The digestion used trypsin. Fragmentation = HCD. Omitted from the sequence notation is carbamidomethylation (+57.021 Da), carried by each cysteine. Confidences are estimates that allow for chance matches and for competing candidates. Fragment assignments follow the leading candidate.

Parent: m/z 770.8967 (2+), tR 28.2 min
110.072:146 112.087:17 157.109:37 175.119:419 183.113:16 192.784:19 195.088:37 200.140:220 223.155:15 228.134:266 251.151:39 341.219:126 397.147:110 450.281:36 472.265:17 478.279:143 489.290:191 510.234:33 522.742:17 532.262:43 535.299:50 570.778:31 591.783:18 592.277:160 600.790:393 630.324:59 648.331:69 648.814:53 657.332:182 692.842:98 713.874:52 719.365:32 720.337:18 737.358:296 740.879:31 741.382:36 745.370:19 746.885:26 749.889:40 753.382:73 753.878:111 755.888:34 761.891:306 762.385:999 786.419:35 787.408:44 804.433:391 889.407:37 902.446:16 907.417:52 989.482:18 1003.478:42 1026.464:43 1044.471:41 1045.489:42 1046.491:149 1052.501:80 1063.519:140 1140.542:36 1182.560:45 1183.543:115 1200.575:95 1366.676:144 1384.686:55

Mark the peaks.
110.072,H immonium
112.087,R-NH3 immonium
157.109,y1-H2O
175.119,y1
195.088,internal-HG
200.140,a2
223.155,internal-IH-CO
228.134,b2
251.151,internal-IH
341.219,b3
397.147,internal-HGSD
450.281,a4
472.265,y4-NH3
478.279,b4
489.290,y4
532.262,y10++
535.299,b5
591.783,y11-H2O++
592.277,y11-NH3++
600.790,y11++
648.331,y12-H2O++
648.814,y12-NH3++
657.332,y12++
713.874,y13++
720.337,b7-NH3
737.358,b7
761.891,parent-H2O++
762.385,parent-NH3++
786.419,y7-H2O
787.408,y7-NH3
804.433,y7
1046.491,y10-NH3
1052.501,b10
1063.519,y10
1182.560,y11-H2O
1183.543,y11-NH3
1200.575,y11
1366.676,b13

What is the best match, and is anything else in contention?
NLIHGSDSVESARR
P(correct): 99%

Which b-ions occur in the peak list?
b2, b3, b4, b5, b7, b10 and b13.

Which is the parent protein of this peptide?
Nucleoside diphosphate kinase 3 (NME3, Q13232), residues 132 to 145.

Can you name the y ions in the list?
y1, y4, y7, y10, y11, y12 and y13.